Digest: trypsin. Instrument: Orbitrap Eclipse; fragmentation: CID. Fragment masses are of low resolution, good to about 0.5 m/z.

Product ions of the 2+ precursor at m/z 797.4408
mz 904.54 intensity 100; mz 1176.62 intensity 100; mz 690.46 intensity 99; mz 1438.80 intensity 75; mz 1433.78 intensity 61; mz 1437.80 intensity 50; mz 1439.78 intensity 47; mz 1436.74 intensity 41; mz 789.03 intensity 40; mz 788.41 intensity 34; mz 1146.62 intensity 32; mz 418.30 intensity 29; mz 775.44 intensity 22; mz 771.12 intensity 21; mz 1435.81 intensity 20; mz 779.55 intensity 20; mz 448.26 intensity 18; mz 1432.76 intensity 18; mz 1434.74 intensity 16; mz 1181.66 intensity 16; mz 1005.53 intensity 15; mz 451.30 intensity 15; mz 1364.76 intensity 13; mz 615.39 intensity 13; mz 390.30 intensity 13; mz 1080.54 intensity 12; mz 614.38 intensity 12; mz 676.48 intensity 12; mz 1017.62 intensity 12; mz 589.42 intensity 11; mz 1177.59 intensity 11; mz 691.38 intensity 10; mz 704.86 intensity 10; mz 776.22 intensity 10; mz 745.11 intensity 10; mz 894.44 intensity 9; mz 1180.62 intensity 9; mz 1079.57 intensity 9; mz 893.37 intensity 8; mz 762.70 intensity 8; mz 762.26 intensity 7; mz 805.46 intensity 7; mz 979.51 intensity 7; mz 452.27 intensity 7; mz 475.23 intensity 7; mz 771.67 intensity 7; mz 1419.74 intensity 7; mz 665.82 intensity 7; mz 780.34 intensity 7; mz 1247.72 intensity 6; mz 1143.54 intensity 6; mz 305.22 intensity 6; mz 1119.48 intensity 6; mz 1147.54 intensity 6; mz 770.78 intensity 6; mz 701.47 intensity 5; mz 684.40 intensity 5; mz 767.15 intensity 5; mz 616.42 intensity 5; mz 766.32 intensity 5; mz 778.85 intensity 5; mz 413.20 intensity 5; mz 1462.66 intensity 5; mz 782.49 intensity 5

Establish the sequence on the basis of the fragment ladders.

With m/z 797.4408 and charge 2+, the precursor has a neutral mass of 1592.867 Da.

y series read C-terminus first; origin at water plus a proton (19.018):
y(n) 448.26: +429.24 = a gap, not read here
y(n) 690.46: +242.20 = a gap consistent with E + L/I, or N + Q
y(n) 805.46: +115.00 = D
y(n) 1005.53: +200.07 = a gap consistent with A + E, or L/I + S, or T + V
y(n) 1119.48: +113.95 = N
y(n) 1176.62: +57.14 = G
Mass difference, last y ion to MH+: 417.25 = L/I with the terminal +304.21

b ions read from the N-terminal end; the starting point is a proton (1.007):
b1 418.30: +417.29 = L/I with the terminal +304.21
b2 475.23: +56.93 = G
b3 589.42: +114.19 = N
b4 676.48: +87.06 = S
b6 904.54: +228.06 = a gap consistent with D + L/I, or E + V, or M + P, or N + N
b7 1017.62: +113.08 = L/I
b8 1146.62: +129.00 = E
b9 1247.72: +101.10 = T
b11 1419.74: +172.02 = a gap consistent with A + T, or D + G
Last b ion to whole peptide (MH+, less water): 156.12 = R

Given the precursor mass, the b ion at 676.48 and the y ion at 805.46 break bonds that are 112.94 apart: L/I

So far the sequence reads [TMTpro]-LGNSLDLET{172.02}R, with masses in place of the unread parts. Each L may be isoleucine.

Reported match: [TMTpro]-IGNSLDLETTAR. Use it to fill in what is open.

172.02 Da is TA, whose residues add up to 172.085.
The peptide's calculated mass is 1592.869 Da.

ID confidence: firm, 99%
Peak labels:
448.26  y4
690.46  y6
805.46  y7
1005.53  y9
1119.48  y10
1176.62  y11
418.30  b1
475.23  b2
589.42  b3
676.48  b4
904.54  b6
1017.62  b7
1146.62  b8
1247.72  b9
1419.74  b11
390.30  a1
788.41  precursor-18^2
691.38  y6 isotope
1147.54  b8 isotope
1177.59  y11 isotope